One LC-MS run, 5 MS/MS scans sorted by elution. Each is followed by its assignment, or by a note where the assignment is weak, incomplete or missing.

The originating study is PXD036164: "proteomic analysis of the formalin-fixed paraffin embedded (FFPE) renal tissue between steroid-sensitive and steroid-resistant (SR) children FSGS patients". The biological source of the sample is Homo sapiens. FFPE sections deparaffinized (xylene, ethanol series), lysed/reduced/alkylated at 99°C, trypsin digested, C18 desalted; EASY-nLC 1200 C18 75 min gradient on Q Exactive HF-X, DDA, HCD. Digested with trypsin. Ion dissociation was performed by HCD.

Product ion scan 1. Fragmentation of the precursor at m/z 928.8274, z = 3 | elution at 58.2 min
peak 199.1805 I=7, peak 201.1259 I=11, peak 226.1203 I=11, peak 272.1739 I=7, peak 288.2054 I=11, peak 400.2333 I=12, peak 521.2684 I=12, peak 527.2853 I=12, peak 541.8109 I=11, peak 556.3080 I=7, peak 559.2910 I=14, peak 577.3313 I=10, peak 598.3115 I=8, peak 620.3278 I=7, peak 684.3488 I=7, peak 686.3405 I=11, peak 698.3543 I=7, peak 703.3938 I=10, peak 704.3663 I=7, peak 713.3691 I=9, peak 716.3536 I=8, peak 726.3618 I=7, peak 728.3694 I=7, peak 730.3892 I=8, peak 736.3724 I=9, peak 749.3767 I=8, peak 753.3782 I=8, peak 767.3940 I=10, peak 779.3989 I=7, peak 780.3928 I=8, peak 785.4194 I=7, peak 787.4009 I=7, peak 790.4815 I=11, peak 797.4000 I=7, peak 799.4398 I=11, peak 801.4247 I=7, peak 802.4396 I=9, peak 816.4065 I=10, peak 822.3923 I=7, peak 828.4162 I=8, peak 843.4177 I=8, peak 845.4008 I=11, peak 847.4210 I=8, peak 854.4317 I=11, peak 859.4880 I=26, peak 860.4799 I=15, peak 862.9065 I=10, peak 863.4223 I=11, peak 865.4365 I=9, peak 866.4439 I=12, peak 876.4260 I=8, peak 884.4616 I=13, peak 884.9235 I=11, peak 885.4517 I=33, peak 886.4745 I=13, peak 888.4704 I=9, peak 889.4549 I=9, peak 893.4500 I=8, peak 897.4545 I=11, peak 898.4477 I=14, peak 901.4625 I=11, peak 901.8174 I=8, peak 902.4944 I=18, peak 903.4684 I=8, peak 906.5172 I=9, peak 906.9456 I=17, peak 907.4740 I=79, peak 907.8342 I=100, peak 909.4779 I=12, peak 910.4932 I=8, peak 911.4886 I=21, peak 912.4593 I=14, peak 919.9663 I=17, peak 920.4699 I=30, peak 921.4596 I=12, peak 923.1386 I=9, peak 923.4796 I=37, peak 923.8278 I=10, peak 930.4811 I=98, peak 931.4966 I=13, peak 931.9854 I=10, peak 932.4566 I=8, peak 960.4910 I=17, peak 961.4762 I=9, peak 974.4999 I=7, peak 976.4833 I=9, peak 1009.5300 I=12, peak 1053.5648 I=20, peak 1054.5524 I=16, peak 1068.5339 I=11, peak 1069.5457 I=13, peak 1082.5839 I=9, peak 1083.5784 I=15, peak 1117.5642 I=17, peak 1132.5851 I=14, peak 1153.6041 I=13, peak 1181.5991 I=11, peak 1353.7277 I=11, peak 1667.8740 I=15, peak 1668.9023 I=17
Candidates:
* RPAGVPLVYEALSWQH[Carbamidomethyl]GVFVGAAM[Oxidation]R [uncertain, 40%]
Identified fragments: 923.4796 (y9), 1053.5648 (y10-64), 1117.5642 (y10), 1667.8740 (b15), 1132.5851 (b20^2), 559.2910 (y10^2), 931.4966 (b16^2), 527.2853 (y10-64^2), 1009.5300 (b18^2), 400.2333 (y4-64), 866.4439 (y8), 1353.7277 (b13), 790.4815 (b8), 541.8109 (b10^2), 767.3940 (y7), 577.3313 (b11^2), 816.4065 (y14^2), 703.3938 (y7-64), 1082.5839 (b10), 923.1386 (parent-17^3), 843.4177 (y15-17^2), 716.3536 (y12^2), 620.3278 (y6)

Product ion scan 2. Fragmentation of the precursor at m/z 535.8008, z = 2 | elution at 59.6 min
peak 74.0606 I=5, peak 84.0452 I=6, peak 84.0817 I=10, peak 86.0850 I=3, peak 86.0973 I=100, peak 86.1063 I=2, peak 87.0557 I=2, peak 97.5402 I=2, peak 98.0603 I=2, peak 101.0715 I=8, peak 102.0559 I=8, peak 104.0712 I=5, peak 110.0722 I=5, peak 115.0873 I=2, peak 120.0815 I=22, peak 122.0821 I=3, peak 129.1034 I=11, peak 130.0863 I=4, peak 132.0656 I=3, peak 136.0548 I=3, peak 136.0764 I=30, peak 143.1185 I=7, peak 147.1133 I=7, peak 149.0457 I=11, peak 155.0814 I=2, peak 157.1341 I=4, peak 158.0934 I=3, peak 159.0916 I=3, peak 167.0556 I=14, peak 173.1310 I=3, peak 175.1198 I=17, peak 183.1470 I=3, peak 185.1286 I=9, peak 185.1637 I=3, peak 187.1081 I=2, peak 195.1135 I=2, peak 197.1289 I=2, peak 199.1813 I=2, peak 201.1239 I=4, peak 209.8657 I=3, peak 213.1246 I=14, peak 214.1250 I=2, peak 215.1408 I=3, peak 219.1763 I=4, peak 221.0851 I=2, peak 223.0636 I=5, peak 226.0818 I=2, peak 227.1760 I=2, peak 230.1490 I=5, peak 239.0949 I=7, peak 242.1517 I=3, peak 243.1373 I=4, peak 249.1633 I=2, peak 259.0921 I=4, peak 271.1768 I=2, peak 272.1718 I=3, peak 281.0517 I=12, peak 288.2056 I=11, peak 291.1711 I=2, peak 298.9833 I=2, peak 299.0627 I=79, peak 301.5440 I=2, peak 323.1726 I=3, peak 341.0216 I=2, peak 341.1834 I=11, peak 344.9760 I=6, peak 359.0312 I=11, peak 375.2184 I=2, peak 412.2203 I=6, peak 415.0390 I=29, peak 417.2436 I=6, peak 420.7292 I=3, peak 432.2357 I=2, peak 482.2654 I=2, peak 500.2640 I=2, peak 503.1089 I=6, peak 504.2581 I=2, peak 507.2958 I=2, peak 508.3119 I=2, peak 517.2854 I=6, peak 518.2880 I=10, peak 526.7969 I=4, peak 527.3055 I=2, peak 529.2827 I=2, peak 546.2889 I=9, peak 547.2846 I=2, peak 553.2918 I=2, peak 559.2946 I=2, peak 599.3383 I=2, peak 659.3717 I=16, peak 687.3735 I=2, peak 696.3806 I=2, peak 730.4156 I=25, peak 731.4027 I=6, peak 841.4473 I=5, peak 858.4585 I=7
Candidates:
* [Formyl]-ALQALEELR [favoured, 80%]
Identified fragments: 86.0973 (Imm-L/I), 730.4156 (y6), 175.1198 (y1), 659.3717 (y5), 213.1246 (b2), 341.1834 (b3), 288.2056 (y2), 546.2889 (y4), 185.1286 (a2), 101.0715 (Imm-Q), 102.0559 (Imm-E), 858.4585 (y7), 84.0452 (Imm-E-18), 412.2203 (b4), 417.2436 (y3), 841.4473 (y7-17), 526.7969 (parent-18^2), 323.1726 (b3-18), 158.0934 (y1-17), 420.7292 (y7-18^2), 195.1135 (b2-18), 271.1768 (y2-17), 507.2958 (b5-18)

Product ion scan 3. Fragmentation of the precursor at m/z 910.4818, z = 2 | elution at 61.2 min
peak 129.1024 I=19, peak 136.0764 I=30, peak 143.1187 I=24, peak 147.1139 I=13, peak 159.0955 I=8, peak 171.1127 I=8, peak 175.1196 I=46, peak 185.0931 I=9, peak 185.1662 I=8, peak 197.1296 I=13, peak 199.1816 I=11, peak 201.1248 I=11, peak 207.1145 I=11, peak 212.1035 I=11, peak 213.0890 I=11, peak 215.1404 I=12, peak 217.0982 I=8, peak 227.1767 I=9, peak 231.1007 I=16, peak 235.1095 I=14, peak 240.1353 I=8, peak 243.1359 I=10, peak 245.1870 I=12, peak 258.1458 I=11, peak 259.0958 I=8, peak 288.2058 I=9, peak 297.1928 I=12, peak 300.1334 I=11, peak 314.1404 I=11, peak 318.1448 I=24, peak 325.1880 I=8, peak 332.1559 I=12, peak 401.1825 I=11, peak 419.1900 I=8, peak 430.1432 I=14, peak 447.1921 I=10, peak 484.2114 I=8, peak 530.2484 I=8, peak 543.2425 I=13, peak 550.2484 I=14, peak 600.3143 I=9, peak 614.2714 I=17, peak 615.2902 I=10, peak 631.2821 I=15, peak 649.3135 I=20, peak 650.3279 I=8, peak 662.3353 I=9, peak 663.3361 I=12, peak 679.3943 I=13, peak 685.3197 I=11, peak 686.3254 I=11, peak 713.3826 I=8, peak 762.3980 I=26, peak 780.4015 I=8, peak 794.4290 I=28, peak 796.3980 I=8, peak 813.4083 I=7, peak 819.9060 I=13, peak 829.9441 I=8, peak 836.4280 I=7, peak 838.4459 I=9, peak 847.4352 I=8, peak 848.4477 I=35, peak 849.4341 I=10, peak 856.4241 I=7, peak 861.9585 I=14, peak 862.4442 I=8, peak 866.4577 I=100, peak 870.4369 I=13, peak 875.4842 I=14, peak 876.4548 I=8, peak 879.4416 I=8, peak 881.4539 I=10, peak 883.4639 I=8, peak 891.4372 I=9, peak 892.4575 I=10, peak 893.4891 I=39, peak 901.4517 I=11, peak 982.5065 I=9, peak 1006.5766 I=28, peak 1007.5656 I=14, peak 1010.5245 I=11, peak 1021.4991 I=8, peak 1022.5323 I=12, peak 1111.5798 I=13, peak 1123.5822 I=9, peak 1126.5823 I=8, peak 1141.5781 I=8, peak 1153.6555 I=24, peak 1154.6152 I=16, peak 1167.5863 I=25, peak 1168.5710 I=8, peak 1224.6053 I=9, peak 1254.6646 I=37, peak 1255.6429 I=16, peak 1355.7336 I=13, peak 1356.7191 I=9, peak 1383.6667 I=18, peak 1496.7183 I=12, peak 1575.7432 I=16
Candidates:
* FSTETTFLVDK[Methyl]YEIL [favoured, 65%]
* FSTETTFLVDKYE[Methyl]IL [outside chance, 20%]
Taxon: Homo sapiens
Identified fragments, assuming the first: 893.4891 (y7), 136.0764 (Imm-Y), 1006.5766 (y8), 794.4290 (y6), 318.1448 (b3-18), 1153.6555 (y9), 1575.7432 (b13), 235.1095 (b2), 875.4842 (y7-18), 550.2484 (int DK[Methyl]YE), 1355.7336 (y11), 679.3943 (y5), 245.1870 (y2), 901.4517 (parent-18^2), 207.1145 (a2), 447.1921 (b4-18), 217.0982 (b2-18), 876.4548 (y7-17), 836.4280 (b14-17^2)

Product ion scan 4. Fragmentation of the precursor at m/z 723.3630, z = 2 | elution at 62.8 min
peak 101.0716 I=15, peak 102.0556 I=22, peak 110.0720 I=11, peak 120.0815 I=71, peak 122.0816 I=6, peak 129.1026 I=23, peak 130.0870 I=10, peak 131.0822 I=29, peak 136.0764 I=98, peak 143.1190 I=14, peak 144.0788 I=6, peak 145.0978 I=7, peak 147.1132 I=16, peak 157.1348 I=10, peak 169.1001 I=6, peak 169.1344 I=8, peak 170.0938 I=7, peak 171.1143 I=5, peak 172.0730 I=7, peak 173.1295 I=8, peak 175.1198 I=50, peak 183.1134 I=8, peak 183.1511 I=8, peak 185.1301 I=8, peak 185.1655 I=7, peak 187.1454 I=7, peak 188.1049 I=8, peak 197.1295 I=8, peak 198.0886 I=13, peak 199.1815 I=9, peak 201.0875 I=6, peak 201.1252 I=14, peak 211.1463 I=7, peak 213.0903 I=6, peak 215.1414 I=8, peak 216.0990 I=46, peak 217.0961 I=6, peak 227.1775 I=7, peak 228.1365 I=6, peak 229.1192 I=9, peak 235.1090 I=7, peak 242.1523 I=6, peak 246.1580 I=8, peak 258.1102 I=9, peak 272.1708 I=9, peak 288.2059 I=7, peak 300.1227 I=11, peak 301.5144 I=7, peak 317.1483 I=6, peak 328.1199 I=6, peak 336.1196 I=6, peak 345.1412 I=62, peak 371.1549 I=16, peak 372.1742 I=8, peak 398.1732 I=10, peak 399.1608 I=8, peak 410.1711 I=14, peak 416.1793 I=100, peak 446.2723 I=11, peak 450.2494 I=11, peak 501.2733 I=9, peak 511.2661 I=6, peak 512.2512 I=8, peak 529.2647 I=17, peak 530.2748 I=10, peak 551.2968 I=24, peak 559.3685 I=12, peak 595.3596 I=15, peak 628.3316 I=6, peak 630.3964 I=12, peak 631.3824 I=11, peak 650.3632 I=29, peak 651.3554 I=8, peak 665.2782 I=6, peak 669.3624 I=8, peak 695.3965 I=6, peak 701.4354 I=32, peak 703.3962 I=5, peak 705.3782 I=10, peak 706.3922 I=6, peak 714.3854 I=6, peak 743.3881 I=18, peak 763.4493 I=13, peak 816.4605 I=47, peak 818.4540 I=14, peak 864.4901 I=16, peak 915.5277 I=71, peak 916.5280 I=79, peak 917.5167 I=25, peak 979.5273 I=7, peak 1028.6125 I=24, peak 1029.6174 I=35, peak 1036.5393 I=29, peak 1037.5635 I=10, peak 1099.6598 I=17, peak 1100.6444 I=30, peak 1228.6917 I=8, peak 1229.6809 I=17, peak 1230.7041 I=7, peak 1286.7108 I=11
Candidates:
* [Formyl]-AFYGDTLVTGFAR [probable, 85%]
PTMs: formylation on the N-terminus
Elemental formula: C67H96N16O20
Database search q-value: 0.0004
Taxon: Homo sapiens
Residues the ladder does not order: A1-Y3, G10-F11
Identified fragments: 136.0764 (Imm-Y), 120.0815 (Imm-F), 175.1198 (y1), 650.3632 (y6), 1036.5393 (y10), 551.2968 (y5), 864.4901 (y8), 410.1711 (b3), 763.4493 (y7), 450.2494 (y4), 246.1580 (y2), 979.5273 (y9), 336.1196 (int YGD)

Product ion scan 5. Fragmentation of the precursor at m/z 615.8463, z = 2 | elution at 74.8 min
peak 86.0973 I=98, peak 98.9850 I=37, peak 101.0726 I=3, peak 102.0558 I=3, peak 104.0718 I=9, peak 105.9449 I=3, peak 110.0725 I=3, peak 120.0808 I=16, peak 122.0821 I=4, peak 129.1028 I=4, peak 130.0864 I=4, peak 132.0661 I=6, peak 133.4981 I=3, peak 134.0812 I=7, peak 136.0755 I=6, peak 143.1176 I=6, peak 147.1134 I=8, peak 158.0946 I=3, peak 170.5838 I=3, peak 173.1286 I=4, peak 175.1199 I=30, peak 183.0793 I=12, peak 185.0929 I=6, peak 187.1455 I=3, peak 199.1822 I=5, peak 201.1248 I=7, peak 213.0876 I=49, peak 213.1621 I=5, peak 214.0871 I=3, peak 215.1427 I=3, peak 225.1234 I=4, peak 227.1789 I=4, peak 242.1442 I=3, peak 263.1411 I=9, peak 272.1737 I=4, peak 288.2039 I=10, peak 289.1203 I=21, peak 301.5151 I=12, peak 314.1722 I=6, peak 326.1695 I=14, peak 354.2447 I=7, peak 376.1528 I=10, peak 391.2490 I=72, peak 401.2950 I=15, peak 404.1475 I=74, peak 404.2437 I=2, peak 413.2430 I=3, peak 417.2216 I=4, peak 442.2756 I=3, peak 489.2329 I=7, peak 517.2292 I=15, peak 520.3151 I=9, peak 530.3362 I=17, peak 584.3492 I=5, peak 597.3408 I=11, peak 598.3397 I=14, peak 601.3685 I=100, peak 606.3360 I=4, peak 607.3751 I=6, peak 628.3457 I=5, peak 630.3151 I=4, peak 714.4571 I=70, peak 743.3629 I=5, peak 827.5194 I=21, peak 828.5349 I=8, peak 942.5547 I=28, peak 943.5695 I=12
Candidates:
* [Formyl]-YPDLIAELLR [probable, 90%]
PTMs: formylation on the N-terminus
Elemental formula: C57H91N13O17
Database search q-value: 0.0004
Taxon: Homo sapiens
Residues the ladder does not order: none
Identified fragments: 601.3685 (y5), 86.0973 (Imm-L/I), 404.1475 (b3), 714.4571 (y6), 213.0876 (int PD), 175.1199 (y1), 942.5547 (y8), 289.1203 (b2), 530.3362 (y4), 517.2292 (b4), 401.2950 (y3), 288.2039 (y2), 376.1528 (a3), 520.3151 (y9^2), 314.1722 (int IAE), 185.0929 (int PD-28), 136.0755 (Imm-Y), 199.1822 (int LI-28), 584.3492 (y5-17), 227.1789 (int LI), 630.3151 (b5), 158.0946 (y1-17), 413.2430 (int DLIA), 102.0558 (Imm-E)